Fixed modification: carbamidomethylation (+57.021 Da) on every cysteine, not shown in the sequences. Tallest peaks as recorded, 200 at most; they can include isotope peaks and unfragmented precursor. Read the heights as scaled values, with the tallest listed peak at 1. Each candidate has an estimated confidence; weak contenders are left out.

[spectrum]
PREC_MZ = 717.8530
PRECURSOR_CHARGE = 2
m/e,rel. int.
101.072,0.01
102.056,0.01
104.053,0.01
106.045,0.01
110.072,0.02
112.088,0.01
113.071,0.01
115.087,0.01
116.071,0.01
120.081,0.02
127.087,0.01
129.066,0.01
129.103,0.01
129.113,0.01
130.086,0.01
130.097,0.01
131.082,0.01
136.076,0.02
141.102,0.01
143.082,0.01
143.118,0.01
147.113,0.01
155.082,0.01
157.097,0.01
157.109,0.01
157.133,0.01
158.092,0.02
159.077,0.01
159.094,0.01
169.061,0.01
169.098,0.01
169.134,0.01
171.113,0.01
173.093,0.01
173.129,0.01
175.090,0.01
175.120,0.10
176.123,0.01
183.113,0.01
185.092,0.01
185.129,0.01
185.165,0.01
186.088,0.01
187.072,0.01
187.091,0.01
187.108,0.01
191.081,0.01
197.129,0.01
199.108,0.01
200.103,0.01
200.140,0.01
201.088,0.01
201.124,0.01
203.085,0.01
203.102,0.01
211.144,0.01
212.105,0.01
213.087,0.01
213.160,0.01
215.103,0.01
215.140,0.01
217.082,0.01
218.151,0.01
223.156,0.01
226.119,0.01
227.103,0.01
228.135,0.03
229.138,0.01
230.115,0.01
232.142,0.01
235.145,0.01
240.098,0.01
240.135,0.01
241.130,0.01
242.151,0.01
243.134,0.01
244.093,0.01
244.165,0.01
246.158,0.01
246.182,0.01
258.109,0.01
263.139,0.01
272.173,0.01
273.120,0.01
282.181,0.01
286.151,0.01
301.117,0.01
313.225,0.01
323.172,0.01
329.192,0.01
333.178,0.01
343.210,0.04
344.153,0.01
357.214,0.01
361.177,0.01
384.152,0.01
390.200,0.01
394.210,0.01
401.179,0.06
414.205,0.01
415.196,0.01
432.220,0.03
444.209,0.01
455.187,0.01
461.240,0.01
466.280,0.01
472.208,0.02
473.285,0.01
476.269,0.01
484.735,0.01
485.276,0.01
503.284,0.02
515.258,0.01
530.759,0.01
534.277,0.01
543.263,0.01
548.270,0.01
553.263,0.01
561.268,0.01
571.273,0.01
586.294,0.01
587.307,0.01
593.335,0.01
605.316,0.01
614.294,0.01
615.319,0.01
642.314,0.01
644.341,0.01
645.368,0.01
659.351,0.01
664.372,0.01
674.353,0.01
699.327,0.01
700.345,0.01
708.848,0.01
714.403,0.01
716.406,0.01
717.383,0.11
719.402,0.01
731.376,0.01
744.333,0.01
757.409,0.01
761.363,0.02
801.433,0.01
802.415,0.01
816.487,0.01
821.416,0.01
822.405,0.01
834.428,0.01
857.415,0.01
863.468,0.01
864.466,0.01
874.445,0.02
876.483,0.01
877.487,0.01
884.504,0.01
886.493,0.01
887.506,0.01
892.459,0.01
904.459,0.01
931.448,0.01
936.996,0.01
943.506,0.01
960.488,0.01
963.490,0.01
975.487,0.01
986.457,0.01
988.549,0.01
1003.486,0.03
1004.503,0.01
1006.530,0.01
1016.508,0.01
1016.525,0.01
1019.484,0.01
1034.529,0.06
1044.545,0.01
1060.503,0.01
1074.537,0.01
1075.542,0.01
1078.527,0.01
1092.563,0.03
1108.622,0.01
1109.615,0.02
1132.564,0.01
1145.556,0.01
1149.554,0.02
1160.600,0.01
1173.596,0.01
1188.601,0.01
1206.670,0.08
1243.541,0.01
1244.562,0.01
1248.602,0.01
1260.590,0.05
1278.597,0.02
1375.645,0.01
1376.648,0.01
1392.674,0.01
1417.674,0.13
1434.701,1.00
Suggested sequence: REDAAAFLEAADR (very high, 99%)
Theoretical neutral mass: 1433.6899 Da | Precursor mass error: +1.1 ppm | Intensity explained: 57% | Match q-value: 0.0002 | Source protein: Gas vesicle synthesis protein GvpL/GvpF (SRIMR7_32510, A0ABY3ZAT2) | Protein's organism: Streptomyces rimosus | Stretches of unproven order: none
Assigned peaks: 1434.701 [precursor] | 175.120 [y1] | 1034.529 [y10] | 401.179 [b3] | 1260.590 [b12] | 432.220 [y4] | 1003.486 [b9] | 761.363 [b7] | 874.445 [b8] | 120.081 [imm. F] | 1278.597 [y12] | 1149.554 [y11] | 158.092 [y1-NH3] | 273.120 [y2-NH3] | 112.088 [imm. R-NH3] | 963.490 [y9] | 1016.525 [y10-H2O] | 344.153 [y3-NH3] | 157.109 [y1-H2O] | 708.848 [precursor-H2O^2] | 614.294 [b6] | 975.487 [a9] | 102.056 [imm. E] | 892.459 [y8] | 821.416 [y7] | 258.109 [internal DAA] | 674.353 [y6] | 384.152 [b3-NH3] | 286.151 [b2] | 415.196 [y4-NH3] | 1145.556 [b11] | 176.123 [y1 isotope] | 390.200 [internal FLE] | 561.268 [y5] | 986.457 [b9-NH3] | 159.094 [y1-NH3 isotope] | 744.333 [b7-NH3] | 857.415 [b8-NH3] | 461.240 [internal AFLE] | 586.294 [a6] | 455.187 [b4-NH3] | 129.113 [a1] | 414.205 [y4-H2O]

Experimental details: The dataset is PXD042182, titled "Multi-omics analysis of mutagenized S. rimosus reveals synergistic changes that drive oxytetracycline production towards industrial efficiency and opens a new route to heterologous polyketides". Sampled organism(s): Streptomyces rimosus subsp. rimosus. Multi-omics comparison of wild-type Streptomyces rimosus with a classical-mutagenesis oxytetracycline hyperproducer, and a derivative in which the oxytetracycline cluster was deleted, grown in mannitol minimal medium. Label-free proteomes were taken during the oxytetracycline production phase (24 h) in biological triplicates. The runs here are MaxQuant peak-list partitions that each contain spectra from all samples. Recorded for this sample: material: cells. The peptides come from proteins digested with trypsin. Measured on Q Exactive HF. Charge deconvolution was applied to those fragments whose charge was readable.